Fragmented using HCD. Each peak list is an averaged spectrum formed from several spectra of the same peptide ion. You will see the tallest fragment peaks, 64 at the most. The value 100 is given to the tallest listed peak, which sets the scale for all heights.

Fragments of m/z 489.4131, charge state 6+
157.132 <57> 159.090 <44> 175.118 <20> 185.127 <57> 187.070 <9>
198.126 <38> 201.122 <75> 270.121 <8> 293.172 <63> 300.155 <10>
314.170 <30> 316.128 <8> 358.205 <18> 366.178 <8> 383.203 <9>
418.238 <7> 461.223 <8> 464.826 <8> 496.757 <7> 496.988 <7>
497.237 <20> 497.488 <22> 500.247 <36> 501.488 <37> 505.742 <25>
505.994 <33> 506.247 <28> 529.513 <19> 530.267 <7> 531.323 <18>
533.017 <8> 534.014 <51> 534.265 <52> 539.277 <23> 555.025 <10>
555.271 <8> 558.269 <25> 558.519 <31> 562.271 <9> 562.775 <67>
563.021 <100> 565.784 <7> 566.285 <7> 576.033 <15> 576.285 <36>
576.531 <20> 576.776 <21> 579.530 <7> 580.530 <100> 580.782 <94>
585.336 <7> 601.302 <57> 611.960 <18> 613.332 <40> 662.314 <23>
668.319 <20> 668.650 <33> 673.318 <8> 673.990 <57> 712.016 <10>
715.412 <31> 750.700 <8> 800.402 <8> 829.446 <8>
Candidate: ALEWLADIWWDDK(+15.99)K(+15.99)HYNPSLKDR [99%]
Chemical formula: C135H195N35O39
Calculated monoisotopic mass: 2930.4351 Da
Explained intensity: 27%
Backbone bonds with an ion: 12 of 22
Order not fixed by the main ion series: A1-L2, A6-I8, W10-H15, P18-S19, K21-D22
Interpreted peaks:
| m/z | ion |
|---|---|
| 175.118 | y1 |
| 418.238 | y3 |
| 531.323 | y4 |
| 715.412 | y6 |
| 358.205 | y6++ |
| 829.446 | y7 |
| 496.757 | y8++ |
| 611.960 | y14+++ |
| 673.990 | y15+++ |
| 185.127 | b2 |
| 314.170 | b3 |
| 500.247 | b4 |
| 613.332 | b5 |
| 157.132 | a2 |
| 585.336 | a5 |
| 300.155 | internal LAD |
| 159.090 | immonium W |